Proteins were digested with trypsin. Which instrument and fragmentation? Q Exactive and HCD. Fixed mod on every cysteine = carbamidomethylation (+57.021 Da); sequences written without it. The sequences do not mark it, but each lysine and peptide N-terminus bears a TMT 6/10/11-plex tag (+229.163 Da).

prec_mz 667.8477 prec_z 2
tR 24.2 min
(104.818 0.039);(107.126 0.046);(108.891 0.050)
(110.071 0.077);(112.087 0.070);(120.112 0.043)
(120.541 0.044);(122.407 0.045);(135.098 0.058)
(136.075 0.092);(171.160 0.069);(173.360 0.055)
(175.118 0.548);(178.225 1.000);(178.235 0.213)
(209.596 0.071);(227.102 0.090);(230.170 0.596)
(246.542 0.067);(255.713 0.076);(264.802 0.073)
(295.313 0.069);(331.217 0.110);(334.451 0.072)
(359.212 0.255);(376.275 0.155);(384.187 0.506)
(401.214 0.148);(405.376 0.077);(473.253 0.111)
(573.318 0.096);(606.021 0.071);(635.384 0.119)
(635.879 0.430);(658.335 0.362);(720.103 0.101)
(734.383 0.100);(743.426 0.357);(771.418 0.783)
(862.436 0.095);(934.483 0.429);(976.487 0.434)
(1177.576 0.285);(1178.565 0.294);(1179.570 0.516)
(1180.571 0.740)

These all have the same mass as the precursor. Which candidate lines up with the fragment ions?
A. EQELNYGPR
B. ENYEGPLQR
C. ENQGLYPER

ENQGLYPER, listed as C. Matching b and y ions: 3 for A, 5 for B and 10 for C.

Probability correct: 99%
Annotated peaks: 771.418 b5; 230.170 whole tag; 175.118 y1; 384.187 y3-NH3; 976.487 y8; 934.483 b6; 658.335 b4; 743.426 a5; 359.212 b1; 401.214 y3; 473.253 b2; 331.217 a1; 734.383 y6; 573.318 a3; 862.436 y7; 136.075 imm Y; 227.102 int(PE); 112.087 imm R-NH3